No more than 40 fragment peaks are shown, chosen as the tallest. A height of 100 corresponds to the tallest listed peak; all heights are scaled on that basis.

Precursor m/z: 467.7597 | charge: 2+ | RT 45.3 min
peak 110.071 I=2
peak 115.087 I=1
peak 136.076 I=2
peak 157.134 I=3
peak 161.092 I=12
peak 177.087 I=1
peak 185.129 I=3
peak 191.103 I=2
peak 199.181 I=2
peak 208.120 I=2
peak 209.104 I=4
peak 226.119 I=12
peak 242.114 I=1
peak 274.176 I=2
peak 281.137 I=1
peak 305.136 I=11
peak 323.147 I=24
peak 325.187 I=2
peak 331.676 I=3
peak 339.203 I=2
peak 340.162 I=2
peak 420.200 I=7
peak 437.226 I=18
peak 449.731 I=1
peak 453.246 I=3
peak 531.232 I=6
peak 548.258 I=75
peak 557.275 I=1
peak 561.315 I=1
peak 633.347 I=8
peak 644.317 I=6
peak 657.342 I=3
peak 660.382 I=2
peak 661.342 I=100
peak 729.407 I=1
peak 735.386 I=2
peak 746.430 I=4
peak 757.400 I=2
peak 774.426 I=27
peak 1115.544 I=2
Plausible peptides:
1. HANPQLLAA - confident, 99%
Mods: none
Formula: C41H67N13O12
Mass error: +1.7 ppm
Measured neutral mass: 933.505 Da
Order taken from the database: H1-A2
Labelled peaks: {"161.092": "y2 +AA", "274.176": "y3 +L", "209.104": "b2 +HA", "323.147": "b3 +N", "420.200": "b4 +P", "548.258": "b5 +Q", "661.342": "b6 +L", "774.426": "b7 +L", "305.136": "b3-H2O", "531.232": "b5-NH3", "644.317": "b6-NH3", "757.400": "b7-NH3", "633.347": "a6", "746.430": "a7", "157.134": "int LA-CO", "185.129": "int LA", "226.119": "int PQ", "339.203": "int PQL", "340.162": "int NPQ", "453.246": "int NPQL", "110.071": "immonium H"}

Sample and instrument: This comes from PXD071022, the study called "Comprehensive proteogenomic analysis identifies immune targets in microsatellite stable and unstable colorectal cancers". organism=Homo sapiens. Undigested sample; no protease applied. Spectra were acquired on Orbitrap Ascend.